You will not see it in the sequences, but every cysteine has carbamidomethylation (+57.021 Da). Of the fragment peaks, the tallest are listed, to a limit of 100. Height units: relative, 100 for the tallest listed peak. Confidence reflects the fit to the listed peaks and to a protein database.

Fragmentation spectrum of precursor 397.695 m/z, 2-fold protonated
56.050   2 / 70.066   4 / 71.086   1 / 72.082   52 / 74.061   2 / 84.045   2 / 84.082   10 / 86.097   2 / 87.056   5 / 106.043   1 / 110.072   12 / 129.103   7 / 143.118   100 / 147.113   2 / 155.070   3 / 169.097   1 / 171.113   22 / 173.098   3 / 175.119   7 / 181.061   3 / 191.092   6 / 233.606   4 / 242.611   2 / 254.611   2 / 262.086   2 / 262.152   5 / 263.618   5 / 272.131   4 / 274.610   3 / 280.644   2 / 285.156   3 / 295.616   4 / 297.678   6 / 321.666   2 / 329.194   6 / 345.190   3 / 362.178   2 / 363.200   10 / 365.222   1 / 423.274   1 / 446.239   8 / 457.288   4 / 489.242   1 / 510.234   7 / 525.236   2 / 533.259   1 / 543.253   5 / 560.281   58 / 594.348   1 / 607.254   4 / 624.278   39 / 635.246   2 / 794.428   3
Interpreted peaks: Imm-V 72.082, Imm-T 74.061, Imm-N 87.056, a2 143.118, b2 171.113, y1 175.119, internal NM[Oxidation] 262.086, y2 262.152, b3 285.156, y3-H2O 345.190, y6 2+ 362.178, y3 363.200, y4-CH4SO 446.239, y4 510.234, y5-CH4SO 560.281, y5-NH3 607.254, y5 624.278
Top hit: AVNM[Oxidation]TSR
Confidence: 99%
Mods: oxidation on M4; Elemental formula: C30H55N11O12S; Taxon: Streptomyces rimosus; Precursor neutral mass: 793.375 Da; Residues the ladder does not order: none

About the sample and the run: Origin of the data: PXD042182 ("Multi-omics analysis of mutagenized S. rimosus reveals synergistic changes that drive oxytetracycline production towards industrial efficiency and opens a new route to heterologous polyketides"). Sampled organism(s): Streptomyces rimosus subsp. rimosus. Conditions of this sample: material: cells. Proteolysis was carried out with trypsin. Acquisition was done on Q Exactive HF. Processing: isotope clusters collapsed and converted to charge 1; other peaks left as measured.